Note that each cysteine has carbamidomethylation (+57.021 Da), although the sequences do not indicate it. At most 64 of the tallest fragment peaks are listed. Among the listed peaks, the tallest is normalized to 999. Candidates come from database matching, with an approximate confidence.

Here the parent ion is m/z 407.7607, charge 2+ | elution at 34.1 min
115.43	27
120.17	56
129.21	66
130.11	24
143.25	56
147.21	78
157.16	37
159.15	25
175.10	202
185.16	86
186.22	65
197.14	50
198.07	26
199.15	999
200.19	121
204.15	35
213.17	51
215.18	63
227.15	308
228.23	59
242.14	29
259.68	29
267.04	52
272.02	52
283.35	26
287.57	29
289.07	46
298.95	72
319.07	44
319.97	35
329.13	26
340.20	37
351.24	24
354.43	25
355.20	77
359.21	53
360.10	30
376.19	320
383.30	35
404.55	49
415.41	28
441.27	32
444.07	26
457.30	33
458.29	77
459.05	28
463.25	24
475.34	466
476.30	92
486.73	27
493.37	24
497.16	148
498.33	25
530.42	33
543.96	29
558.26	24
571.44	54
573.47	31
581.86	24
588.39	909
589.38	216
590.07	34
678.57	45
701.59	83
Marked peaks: {"y1-H2O": 157.16, "y1": 175.10, "a2": 199.15, "b2": 227.15, "b3": 340.20, "y3-NH3": 359.21, "y3": 376.19, "y4-H2O": 457.30, "y4-NH3": 458.29, "y4": 475.34, "y4 13C": 476.30, "y5": 588.39, "y5 13C": 589.38, "y6": 701.59}
Matches:
#1 LIIVSNR (confident, 99%)
Mass error: -0.5 ppm
Intensity explained: 64%
Backbone bonds with an ion: 5 of 6
Protein: Trehalose-6-phosphate synthase (otsA, A0A1S1P7S5)
Protein positions: 4-10
Protein's organism: Methylorubrum extorquens
Order taken from the database: S5-N6

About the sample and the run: Sample origin: Methylorubrum extorquens PA1. Recorded for this sample: strain: PA1; material: bacterial cells. Digest: trypsin. These are HCD spectra acquired on Orbitrap Fusion. Fragment masses are of low resolution, good to about 0.5 m/z.